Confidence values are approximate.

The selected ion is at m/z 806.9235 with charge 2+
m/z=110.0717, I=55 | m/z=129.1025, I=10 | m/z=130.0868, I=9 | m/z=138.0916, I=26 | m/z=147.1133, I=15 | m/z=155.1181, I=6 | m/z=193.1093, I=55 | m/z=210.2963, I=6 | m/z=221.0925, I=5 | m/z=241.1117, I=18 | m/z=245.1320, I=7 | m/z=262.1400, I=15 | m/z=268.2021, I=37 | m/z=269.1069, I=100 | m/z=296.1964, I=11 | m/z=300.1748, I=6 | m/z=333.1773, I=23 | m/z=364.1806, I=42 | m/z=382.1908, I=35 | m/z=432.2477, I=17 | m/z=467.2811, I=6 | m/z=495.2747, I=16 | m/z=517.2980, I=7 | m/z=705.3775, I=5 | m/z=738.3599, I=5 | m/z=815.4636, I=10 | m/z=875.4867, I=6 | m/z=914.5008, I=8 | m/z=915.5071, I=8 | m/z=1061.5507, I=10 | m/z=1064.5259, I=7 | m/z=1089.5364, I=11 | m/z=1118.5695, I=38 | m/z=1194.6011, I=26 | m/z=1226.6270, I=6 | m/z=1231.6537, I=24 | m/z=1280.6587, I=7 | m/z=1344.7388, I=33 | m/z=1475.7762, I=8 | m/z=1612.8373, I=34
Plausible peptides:
1. HMLIGGEGLSSVVADK (0.99)
Modifications: none | Calculated monoisotopic mass: 1611.8290 Da | Mass error: +2.1 ppm | From protein: Surfactin synthase subunit 1 (srfAA, P27206) | Organism: Bacillus subtilis | Neutral mass: 1611.832 Da
Fragment assignments:
147.1133,y1
262.1400,y2
333.1773,y3
432.2477,y4
705.3775,y7
875.4867,y9
1061.5507,y11
1118.5695,y12
1231.6537,y13
1344.7388,y14
1475.7762,y15
269.1069,b2
382.1908,b3
495.2747,b4
738.3599,b7
1280.6587,b13
129.1025,y1-H2O
130.0868,y1-NH3
364.1806,b3-H2O
1064.5259,b11-H2O
241.1117,a2
467.2811,a4
1612.8373,precursor
245.1320,internal ML
110.0717,immonium H

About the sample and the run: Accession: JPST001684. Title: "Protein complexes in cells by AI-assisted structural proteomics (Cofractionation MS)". Sample: Bacillus subtilis subsp. subtilis str. 168. Sample details: strain: 168. Proteins were proteolysed with trypsin. Acquisition was done on Q Exactive.